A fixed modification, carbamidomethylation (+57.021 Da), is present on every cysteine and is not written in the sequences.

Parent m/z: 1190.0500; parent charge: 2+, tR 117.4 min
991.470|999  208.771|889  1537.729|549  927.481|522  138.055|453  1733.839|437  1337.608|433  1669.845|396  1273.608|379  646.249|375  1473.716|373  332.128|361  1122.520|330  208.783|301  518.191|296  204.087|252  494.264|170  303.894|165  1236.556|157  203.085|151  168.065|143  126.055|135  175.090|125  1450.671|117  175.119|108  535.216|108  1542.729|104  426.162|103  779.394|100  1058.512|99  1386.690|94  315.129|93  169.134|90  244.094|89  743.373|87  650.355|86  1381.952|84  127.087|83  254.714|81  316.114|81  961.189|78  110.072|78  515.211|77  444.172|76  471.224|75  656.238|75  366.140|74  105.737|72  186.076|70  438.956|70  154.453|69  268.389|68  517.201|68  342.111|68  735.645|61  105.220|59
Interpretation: AMEADQPVSLTNMPDEGVM[Oxidation]VTK
Certainty: secure
Modified residues: oxidation on M19; Elemental formula: C98H163N25O37S3; Theoretical neutral mass: 2378.0804 Da; Error: +2.1 ppm; Protein's organism: Homo sapiens
Peak identities:
m/z 494.264: y4
m/z 650.355: y6
m/z 779.394: y7
m/z 991.470: y9
m/z 1122.520: y10
m/z 1236.556: y11
m/z 1337.608: y12
m/z 1450.671: y13
m/z 1537.729: y14
m/z 1733.839: y16
m/z 203.085: b2
m/z 332.128: b3
m/z 518.191: b5
m/z 646.249: b6
m/z 927.481: y9-CH4SO
m/z 1058.512: y10-CH4SO
m/z 1273.608: y12-CH4SO
m/z 1386.690: y13-CH4SO
m/z 1473.716: y14-CH4SO
m/z 1669.845: y16-CH4SO
m/z 175.090: a2
m/z 244.094: internal DQ
m/z 315.129: internal ADQ
m/z 316.114: internal EAD
m/z 444.172: internal EADQ

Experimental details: Origin (species): Homo sapiens. MS2 fragmentation method: HCD.